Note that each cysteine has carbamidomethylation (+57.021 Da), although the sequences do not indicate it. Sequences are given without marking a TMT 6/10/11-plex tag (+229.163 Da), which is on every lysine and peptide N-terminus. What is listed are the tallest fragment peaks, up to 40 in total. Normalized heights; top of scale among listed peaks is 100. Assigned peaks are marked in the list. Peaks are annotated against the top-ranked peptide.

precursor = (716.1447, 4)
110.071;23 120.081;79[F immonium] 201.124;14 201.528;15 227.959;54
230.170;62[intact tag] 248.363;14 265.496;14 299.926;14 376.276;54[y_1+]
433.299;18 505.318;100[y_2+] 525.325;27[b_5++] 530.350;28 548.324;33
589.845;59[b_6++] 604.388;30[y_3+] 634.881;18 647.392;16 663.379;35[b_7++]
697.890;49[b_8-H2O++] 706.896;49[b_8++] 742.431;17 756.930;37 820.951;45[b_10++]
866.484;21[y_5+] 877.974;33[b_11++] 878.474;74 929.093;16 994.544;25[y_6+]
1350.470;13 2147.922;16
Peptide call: YALKDEFSVENLQDFVEK 99%
Modifications: only the fixed ones
Mass error: +1.0 ppm
Share of listed intensity explained: 60%

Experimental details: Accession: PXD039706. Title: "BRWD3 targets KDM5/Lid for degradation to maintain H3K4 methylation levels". Material from Drosophila melanogaster was analysed. The study asks how the Cul4-DDB1 substrate receptor BRWD3 controls H3K4 methylation in Drosophila. Anti-HA immunoprecipitates from embryos expressing BRWD3-HA and from Oregon-R control embryos (three biological replicates each) were TMT-labelled, pooled and analysed together to find BRWD3 interactors. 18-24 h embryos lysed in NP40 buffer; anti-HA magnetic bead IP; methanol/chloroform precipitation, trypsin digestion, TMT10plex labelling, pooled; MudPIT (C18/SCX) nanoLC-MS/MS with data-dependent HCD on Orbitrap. Experimental condition: material: embryos; time: 18-24 h after egg laying; extract: anti-HA immunoprecipitation; mixed conditions: BRWD3-HA IP and Oregon-R control IP, 3 replicates each. Digested with trypsin. Instrument: Orbitrap Fusion (fragmentation by HCD).